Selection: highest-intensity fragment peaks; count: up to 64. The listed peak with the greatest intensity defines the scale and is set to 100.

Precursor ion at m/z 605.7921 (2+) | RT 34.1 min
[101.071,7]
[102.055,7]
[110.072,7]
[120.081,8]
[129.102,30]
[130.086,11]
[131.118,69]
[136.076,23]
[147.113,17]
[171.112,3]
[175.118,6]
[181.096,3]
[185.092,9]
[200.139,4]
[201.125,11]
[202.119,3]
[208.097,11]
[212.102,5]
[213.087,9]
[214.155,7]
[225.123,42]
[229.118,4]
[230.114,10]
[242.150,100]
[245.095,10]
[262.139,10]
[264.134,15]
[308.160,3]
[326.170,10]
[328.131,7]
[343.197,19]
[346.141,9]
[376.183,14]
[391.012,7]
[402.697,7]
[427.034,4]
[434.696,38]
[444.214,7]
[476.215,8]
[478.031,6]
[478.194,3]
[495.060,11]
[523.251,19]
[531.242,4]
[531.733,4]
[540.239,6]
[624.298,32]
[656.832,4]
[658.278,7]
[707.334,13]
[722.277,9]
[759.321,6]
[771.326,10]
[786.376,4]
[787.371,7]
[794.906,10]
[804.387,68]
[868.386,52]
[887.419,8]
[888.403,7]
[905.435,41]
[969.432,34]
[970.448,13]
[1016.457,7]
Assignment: LQTPM(+15.99)TFNDK
How sure: 0.99
PTMs: oxidation on M5
Precursor mass error: -0.3 ppm
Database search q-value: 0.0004
Measured neutral mass: 1209.570 Da
Annotated peaks: 147.113 -> y1 | 262.139 -> y2 | 376.183 -> y3 | 523.251 -> y4 | 624.298 -> y5 | 771.326 -> y6 | 868.386 -> y7 | 434.696 -> y7++ | 969.432 -> y8 | 242.150 -> b2 | 343.197 -> b3 | 129.102 -> y1-H2O | 130.086 -> y1-NH3 | 707.334 -> y6-CH4SO | 804.387 -> y7-CH4SO | 402.697 -> y7-CH4SO++ | 905.435 -> y8-CH4SO | 476.215 -> y8-H2O++ | 540.239 -> y9-H2O++ | 225.123 -> b2-NH3 | 326.170 -> b3-NH3 | 214.155 -> a2 | 202.119 -> QT-CO internal | 212.102 -> QT-H2O internal | 230.114 -> QT internal | 245.095 -> PM(+15.99) internal | 328.131 -> TPM(+15.99)-H2O internal | 346.141 -> TPM(+15.99) internal | 478.194 -> TFND internal | 722.277 -> PM(+15.99)TFND internal | 101.071 -> imm(Q) | 120.081 -> imm(F)

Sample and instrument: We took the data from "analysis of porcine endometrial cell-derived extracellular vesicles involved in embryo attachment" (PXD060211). Material from Sus scrofa domesticus was analysed. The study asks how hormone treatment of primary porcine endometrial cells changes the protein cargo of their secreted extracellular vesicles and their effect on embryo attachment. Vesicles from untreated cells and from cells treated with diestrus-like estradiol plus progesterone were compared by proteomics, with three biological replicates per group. Sample details: strain: primary endometrial cells; material: extracellular vesicles from cell culture medium; medium: DMEM without fetal bovine serum. Proteins were digested with trypsin. What were the spectra measured on? Q Exactive.